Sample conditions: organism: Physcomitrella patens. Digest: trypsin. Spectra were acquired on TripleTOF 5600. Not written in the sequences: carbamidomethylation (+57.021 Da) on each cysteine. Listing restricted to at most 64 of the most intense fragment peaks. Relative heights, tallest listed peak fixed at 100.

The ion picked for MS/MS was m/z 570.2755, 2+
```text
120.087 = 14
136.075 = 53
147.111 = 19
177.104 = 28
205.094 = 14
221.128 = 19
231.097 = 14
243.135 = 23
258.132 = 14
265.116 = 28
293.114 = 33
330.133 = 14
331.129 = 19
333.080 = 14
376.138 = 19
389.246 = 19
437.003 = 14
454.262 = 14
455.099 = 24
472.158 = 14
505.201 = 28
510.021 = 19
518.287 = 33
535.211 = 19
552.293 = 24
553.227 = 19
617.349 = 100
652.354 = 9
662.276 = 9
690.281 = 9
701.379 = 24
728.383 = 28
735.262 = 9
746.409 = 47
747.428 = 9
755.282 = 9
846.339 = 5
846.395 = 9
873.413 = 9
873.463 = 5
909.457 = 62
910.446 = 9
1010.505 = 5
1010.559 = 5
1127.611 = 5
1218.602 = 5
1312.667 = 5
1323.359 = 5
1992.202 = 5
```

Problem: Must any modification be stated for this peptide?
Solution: No, none to report.

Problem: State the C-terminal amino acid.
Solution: Lysine, symbol K.

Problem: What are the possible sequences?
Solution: ETYEVELEK
Confidence in the match: near certain

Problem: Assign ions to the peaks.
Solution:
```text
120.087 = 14 ?
136.075 = 53 imm. Y
147.111 = 19 y1
177.104 = 28 ?
205.094 = 14 ?
221.128 = 19 ?
231.097 = 14 b2
243.135 = 23 ?
258.132 = 14 ?
265.116 = 28 ?
293.114 = 33 ?
330.133 = 14 ?
331.129 = 19 ?
333.080 = 14 ?
376.138 = 19 ?
389.246 = 19 y3
437.003 = 14 ?
454.262 = 14 ?
455.099 = 24 ?
472.158 = 14 ?
505.201 = 28 b4-H2O
510.021 = 19 ?
518.287 = 33 y4
535.211 = 19 ?
552.293 = 24 ?
553.227 = 19 ?
617.349 = 100 y5
652.354 = 9 ?
662.276 = 9 ?
690.281 = 9 ?
701.379 = 24 ?
728.383 = 28 y6-H2O
735.262 = 9 ?
746.409 = 47 ?
747.428 = 9 ?
755.282 = 9 ?
846.339 = 5 ?
846.395 = 9 b7-H2O
873.413 = 9 ?
873.463 = 5 ?
909.457 = 62 y7
910.446 = 9 ?
1010.505 = 5 y8
1010.559 = 5 ?
1127.611 = 5 ?
1218.602 = 5 ?
1312.667 = 5 ?
1323.359 = 5 ?
1992.202 = 5 ?
```

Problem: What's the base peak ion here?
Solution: At m/z 617.349 the ion is y5, which denotes the last 5 residues (VELEK), charge 1+.

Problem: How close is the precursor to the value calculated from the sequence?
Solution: Error in ppm: -2.6 (calculated m/z 570.2770).

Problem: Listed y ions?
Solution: y1, y3, y4, y5, y7 and y8.